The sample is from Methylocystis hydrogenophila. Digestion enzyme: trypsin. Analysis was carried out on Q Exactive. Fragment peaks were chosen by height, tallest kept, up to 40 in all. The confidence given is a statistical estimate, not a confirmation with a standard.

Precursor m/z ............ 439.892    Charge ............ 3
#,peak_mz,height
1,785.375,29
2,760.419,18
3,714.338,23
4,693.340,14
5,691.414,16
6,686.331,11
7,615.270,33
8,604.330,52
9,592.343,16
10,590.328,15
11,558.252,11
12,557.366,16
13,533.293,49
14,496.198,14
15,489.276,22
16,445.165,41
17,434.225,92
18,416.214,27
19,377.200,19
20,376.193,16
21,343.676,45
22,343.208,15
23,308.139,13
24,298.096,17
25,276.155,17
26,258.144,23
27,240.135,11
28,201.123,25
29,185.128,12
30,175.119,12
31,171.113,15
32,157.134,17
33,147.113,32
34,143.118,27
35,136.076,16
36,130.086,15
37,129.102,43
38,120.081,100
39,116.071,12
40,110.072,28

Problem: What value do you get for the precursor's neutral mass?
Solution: M = (m/z − 1.00728) × 3 = 1316.654 Da.

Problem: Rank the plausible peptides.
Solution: FC[Carbamidomethyl]HIGVAVGTEK, 0.99

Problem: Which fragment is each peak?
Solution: 120.081 (imm(F)) | 434.225 (y4) | 604.330 (y6) | 533.293 (y5) | 129.102 (y1-18) | 445.165 (b3) | 615.270 (b5) | 147.113 (y1) | 785.375 (b7) | 110.072 (imm(H)) | 143.118 (IG-28 internal) | 416.214 (y4-18) | 714.338 (b6) | 258.144 (y2-18) | 377.200 (y3) | 760.419 (y8) | 298.096 (C[Carbamidomethyl]H internal) | 276.155 (y2) | 130.086 (y1-17) | 171.113 (IG internal) | 308.139 (b5^2) | 558.252 (b4)

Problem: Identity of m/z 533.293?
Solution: What appears at m/z 533.293 is y5, namely the last 5 residues (VGTEK), charge 1+.

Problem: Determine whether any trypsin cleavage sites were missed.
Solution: No missed sites.

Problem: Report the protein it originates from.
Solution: Dihydrolipoyllysine-residue succinyltransferase component of 2-oxoglutarate dehydrogenase complex (odhB, A0A3G8M7M1, Methylocystis rosea), residues 294 to 305.

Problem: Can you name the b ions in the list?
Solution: b3, b4, b5, b6 and b7.